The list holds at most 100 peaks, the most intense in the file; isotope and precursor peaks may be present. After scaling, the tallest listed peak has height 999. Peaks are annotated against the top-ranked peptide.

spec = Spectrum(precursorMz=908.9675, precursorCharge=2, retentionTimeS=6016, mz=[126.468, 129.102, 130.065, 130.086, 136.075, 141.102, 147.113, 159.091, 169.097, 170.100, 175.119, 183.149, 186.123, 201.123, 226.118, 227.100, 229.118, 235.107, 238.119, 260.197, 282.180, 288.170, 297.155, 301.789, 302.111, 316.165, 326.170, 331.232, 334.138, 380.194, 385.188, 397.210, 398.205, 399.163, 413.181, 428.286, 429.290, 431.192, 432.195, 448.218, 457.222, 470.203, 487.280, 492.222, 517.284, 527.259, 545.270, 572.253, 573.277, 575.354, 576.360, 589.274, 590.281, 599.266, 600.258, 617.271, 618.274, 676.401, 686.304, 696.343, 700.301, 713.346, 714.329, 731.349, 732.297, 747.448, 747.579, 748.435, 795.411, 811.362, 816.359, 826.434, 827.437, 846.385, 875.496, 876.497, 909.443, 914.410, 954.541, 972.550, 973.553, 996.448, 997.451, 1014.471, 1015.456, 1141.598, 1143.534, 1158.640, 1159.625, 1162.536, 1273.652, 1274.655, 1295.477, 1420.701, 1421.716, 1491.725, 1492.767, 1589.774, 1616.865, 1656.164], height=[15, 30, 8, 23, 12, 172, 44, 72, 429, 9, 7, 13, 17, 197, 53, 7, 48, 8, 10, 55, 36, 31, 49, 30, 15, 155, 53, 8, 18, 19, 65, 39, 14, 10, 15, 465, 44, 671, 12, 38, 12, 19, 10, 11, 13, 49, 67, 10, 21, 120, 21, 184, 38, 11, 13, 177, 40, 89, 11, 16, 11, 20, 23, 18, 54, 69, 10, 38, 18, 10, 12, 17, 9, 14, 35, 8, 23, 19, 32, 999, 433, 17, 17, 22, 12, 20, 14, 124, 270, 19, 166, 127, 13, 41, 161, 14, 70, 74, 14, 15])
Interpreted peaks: [(129.102, "y1-18"), (130.086, "y1-17"), (141.102, "internal PA-28"), (147.113, "y1"), (159.091, "Imm-W"), (169.097, "internal PA"), (170.100, "internal PA isotope"), (201.123, "a2"), (226.118, "internal PQ"), (229.118, "b2"), (260.197, "y2"), (282.180, "internal IPA"), (297.155, "internal PQA"), (302.111, "internal DW"), (316.165, "internal PAF"), (326.170, "b3"), (331.232, "y3"), (334.138, "internal AFD"), (397.210, "b4"), (398.205, "internal PQAT"), (399.163, "internal DWP"), (428.286, "y4"), (429.290, "y4 isotope"), (431.192, "internal PAFD"), (432.195, "internal PAFD isotope"), (448.218, "internal QATF"), (545.270, "internal PQATF"), (575.354, "y5"), (576.360, "y5 isotope"), (617.271, "internal PAFDW"), (618.274, "internal PAFDW isotope"), (676.401, "y6"), (747.448, "y7"), (875.496, "y8"), (876.497, "y8 isotope"), (954.541, "y9-18"), (972.550, "y9"), (973.553, "y9 isotope"), (1141.598, "y10-17"), (1158.640, "y10"), (1273.652, "y11"), (1274.655, "y11 isotope")]
Peptide call: DIPAFDWPQATFPALK
Chance of being right: 99%
Elemental formula: C88H125N19O23
Monoisotopic mass: 1815.9196 Da
Mass error: +0.5 ppm
Bonds covered: 14 of 15
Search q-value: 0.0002
Source protein: 4-aminobutyrate aminotransferase (SMACR_01953, A0A8S8ZN27)
Residues: 256-271
Precursor neutral mass: 1815.920 Da
Termini: one end was not made by the enzyme
Order not shown by the fragments: D1-I2

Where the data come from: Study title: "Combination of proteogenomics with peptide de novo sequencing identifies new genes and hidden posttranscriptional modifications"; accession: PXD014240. Organism of origin: Sordaria macrospora. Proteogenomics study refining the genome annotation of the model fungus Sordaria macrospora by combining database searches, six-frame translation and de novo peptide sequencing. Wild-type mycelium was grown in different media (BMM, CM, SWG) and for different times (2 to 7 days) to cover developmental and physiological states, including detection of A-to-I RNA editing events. Sample details: strain: R19027 (wild type); genotype: wild type; genome: PRJNA391581; material: mycelium; time: 7 days; medium: BMM liquid medium; method: trypsin digestion, pH 8. The sample was digested using trypsin.